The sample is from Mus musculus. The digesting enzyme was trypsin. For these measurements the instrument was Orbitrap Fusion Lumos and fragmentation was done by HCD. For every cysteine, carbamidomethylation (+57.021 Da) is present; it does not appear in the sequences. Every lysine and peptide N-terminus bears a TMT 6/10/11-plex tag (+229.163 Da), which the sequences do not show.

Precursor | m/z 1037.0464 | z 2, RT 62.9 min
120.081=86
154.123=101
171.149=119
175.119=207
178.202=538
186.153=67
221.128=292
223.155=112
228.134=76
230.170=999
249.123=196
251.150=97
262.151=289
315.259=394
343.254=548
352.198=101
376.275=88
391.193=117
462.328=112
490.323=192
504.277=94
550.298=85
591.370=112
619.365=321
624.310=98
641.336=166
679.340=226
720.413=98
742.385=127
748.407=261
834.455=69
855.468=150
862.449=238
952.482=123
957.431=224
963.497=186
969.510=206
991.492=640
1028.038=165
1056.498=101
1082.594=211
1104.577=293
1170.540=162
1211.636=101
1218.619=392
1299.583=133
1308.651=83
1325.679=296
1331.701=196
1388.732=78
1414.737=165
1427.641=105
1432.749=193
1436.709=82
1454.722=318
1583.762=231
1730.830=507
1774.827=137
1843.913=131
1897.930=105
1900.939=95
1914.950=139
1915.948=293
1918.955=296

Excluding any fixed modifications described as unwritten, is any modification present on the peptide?
The answer is no.

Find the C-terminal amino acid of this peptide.
R (arginine).

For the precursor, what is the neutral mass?
2072.078 Da, which is the difference m/z − 1.00728 multiplied by 2.

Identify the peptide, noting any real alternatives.
LFEENEINLTHIESR
Confidence in the match: 0.99

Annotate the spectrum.
120.081 = immonium F; 175.119 = y1; 223.155 = int HI-CO; 228.134 = int IN; 230.170 = cleaved tag; 251.150 = int HI; 262.151 = y2; 315.259 = a1; 343.254 = b1; 352.198 = int LTH; 391.193 = y3; 462.328 = a2; 490.323 = b2; 504.277 = y4; 591.370 = a3; 619.365 = b3; 624.310 = y5-NH3; 641.336 = y5; 720.413 = a4; 742.385 = y6; 748.407 = b4; 834.455 = a5; 855.468 = y7; 862.449 = b5; 952.482 = y8-NH3; 963.497 = a6; 969.510 = y8; 991.492 = b6; 1028.038 = precursor-H2O++; 1082.594 = y9; 1104.577 = b7; 1211.636 = y10; 1218.619 = b8; 1308.651 = y11-NH3; 1325.679 = y11; 1331.701 = b9; 1414.737 = b10-H2O; 1432.749 = b10; 1436.709 = y12-H2O; 1454.722 = y12; 1583.762 = y13; 1730.830 = y14

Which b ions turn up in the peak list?
b1, b2, b3, b4, b5, b6, b7, b8, b9 and b10.

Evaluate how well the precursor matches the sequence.
The mass error is +2.0 ppm, as the calculated m/z is 1037.0443.

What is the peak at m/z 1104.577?
The ion at m/z 1104.577 is b7, corresponding to the first 7 residues (LFEENEI), charge 1+.